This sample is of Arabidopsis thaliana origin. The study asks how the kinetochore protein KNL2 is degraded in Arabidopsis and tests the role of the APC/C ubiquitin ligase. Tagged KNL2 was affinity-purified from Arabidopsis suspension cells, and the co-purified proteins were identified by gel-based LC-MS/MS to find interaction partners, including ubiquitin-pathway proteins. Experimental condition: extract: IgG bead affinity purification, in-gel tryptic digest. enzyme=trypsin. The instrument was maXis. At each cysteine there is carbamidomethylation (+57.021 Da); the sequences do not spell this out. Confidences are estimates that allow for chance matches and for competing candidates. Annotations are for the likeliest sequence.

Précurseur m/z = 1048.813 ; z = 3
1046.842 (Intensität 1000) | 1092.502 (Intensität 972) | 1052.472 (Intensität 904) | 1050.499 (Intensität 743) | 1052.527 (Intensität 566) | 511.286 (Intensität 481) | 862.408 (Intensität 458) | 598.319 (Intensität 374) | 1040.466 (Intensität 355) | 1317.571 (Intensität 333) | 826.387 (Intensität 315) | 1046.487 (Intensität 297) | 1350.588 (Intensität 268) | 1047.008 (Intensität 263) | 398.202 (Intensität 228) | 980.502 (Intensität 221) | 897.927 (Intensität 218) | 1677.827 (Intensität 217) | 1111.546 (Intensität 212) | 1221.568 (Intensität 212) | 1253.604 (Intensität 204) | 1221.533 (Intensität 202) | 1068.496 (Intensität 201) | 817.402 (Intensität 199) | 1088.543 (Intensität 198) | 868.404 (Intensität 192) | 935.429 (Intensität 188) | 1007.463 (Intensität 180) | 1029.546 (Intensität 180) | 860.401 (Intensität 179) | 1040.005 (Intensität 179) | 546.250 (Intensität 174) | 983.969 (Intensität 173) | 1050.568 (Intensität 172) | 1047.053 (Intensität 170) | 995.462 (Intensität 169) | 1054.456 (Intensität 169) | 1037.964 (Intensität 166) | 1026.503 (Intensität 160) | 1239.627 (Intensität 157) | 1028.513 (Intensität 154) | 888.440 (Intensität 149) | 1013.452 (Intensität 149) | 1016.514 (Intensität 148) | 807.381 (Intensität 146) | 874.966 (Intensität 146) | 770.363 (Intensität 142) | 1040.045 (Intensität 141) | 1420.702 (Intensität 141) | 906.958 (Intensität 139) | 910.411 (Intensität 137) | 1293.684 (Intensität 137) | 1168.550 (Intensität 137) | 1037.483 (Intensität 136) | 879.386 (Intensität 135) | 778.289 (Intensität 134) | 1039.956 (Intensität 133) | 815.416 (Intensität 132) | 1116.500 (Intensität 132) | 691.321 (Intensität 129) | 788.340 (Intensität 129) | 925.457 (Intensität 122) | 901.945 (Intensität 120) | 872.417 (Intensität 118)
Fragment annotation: 1092.502 [y10], 1350.588 [y12], 1317.571 [y25++], 398.202 [b4], 511.286 [b5], 598.319 [b6], 980.502 [b10]
Plausible peptides: {"[Delta:H(2)C(2)]-SGLNISPDAVADEEVEAAEEPETSEATETK": "40%"}